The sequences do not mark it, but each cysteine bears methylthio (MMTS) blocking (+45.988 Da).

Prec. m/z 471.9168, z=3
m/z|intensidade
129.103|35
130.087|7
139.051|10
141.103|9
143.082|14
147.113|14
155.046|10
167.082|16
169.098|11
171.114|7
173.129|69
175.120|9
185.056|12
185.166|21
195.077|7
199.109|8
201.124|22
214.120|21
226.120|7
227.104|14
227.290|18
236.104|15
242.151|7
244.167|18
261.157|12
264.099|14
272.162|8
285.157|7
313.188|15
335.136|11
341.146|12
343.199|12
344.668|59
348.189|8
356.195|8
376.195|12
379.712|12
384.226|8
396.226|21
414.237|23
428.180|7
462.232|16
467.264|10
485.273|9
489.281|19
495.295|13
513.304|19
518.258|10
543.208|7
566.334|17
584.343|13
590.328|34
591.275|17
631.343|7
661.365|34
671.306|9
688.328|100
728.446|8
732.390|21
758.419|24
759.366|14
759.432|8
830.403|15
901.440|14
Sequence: TVAAAVAAAPENSNK
Reliability: 0.99
Molecular formula: C59H100N18O22; Monoisotopic mass: 1412.7260 Da; Error: +1.8 ppm; Bonds covered: 13 of 14; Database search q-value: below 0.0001; Measured neutral mass: 1412.729 Da; Residues the ladder does not order: T1-V2
Interpreted peaks: 129.103 -> y1-18, 130.087 -> y1-17, 141.103 -> internal-AP-28, 143.082 -> internal-AA, 147.113 -> y1, 169.098 -> internal-AP, 171.114 -> internal-VA, 173.129 -> a2, 199.109 -> internal-PE-28, 201.124 -> b2, 214.120 -> internal-AAA, 227.104 -> internal-PE, 242.151 -> internal-VAA, 244.167 -> a3, 261.157 -> y2, 272.162 -> b3, 313.188 -> internal-VAAA, 341.146 -> internal-PEN, 343.199 -> b4, 344.668 -> y6^2, 348.189 -> y3, 396.226 -> b5-18, 414.237 -> b5, 428.180 -> internal-PENS, 462.232 -> y4, 495.295 -> b6-18, 513.304 -> b6, 566.334 -> b7-18, 584.343 -> b7, 591.275 -> y5, 671.306 -> y6-17, 688.328 -> y6, 759.366 -> y7, 830.403 -> y8, 901.440 -> y9

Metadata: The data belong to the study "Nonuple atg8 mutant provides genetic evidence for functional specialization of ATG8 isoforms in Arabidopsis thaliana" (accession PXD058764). Source species: Arabidopsis thaliana. The sample: strain: Col-0; material: seedlings, 7-day-old; extract: streptavidin pull-down of biotinylated proteins, on-bead trypsin digest. The digesting enzyme was trypsin. Setup: Orbitrap Exploris 480, HCD.